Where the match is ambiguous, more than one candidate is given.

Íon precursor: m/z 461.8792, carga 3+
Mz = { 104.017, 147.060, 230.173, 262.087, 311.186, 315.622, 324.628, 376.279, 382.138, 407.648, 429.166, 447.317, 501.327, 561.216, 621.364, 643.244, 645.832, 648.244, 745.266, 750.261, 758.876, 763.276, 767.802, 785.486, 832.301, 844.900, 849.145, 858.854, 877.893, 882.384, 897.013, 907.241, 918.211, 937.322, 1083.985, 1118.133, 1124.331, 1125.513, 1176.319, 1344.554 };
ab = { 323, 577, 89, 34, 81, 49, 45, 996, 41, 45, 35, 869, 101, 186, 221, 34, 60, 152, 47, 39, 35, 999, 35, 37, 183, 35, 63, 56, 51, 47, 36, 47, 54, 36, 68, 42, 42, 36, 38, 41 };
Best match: C(pam)RDDSDC(pam)AK(tmt) (0.95)
Formula: C50[13C]4H91N16[15N]O21S2; Error: +2.6 ppm; Share of listed intensity explained: 73%; Backbone bonds with an ion: 5 of 8; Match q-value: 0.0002; Source protein: Disintegrin and metalloproteinase domain-containing protein 10 (Adam10, O35598); Location: 525-533; Organism: Mus musculus; Measured neutral mass: 1382.616 Da
Fragment ions:
| m/z | ion |
|---|---|
| 376.279 | y1 |
| 447.317 | y2 |
| 621.364 | y3 |
| 311.186 | y3^2 |
| 561.216 | b4 |
| 648.244 | b5 |
| 324.628 | b5^2 |
| 763.276 | b6 |
| 382.138 | b6^2 |
| 937.322 | b7 |
| 315.622 | b5-H2O^2 |
| 745.266 | b6-H2O |
| 147.060 | a1 |
| 230.173 | tag ion |

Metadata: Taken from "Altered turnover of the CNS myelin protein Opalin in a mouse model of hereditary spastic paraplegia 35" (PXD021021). The sample was sourced from Mus musculus. Conditions of this sample: material: brain myelin; mixed conditions: wild type and FA2H knockout at 6, 13 and 17 months. Enzyme: trypsin. Measured on LTQ Orbitrap Velos. Where isotope peaks gave a fragment's charge, it was converted to its singly charged m/z.